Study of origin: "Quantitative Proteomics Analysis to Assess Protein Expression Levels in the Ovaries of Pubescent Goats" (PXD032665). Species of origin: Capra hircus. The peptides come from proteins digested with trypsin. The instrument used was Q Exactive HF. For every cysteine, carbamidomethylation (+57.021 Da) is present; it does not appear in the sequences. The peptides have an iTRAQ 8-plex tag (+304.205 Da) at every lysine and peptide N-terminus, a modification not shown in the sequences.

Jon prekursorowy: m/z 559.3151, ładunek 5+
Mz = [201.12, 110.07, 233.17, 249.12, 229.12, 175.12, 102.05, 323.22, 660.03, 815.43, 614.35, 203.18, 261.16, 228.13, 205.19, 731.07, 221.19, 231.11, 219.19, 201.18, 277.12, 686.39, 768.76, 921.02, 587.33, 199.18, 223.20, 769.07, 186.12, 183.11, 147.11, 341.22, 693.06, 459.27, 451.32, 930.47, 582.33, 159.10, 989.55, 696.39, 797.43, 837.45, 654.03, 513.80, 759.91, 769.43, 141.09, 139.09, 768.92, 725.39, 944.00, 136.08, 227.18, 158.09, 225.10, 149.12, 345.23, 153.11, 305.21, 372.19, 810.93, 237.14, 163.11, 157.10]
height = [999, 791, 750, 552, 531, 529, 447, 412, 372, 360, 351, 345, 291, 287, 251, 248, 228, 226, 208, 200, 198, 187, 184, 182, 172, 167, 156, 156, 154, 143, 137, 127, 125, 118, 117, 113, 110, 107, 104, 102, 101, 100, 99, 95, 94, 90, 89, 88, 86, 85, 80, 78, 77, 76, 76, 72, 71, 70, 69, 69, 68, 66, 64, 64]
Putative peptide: VEFLLNVHSSKDEVQNAVR [very high]
PTMs: only the fixed ones
Theoretical neutral mass: 2791.5442 Da
Backbone bonds with an ion: 11 of 18
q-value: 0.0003
Measured neutral mass: 2791.539 Da
Assigned peaks:
* 102.05 = immonium E
* 110.07 = immonium H
* 158.09 = y1-NH3
* 175.12 = y1
* 305.21 = whole tag
* 341.22 = internal LLN
* 345.23 = y3
* 459.27 = y4
* 587.33 = y5
* 686.39 = y6
* 725.39 = y10(2+)
* 759.91 = y11-H2O(2+)
* 768.92 = y11(2+)
* 797.43 = y7-H2O
* 815.43 = y7
* 837.45 = y12(2+)
* 930.47 = y8
* 944.00 = y14(2+)
* 989.55 = b12(2+)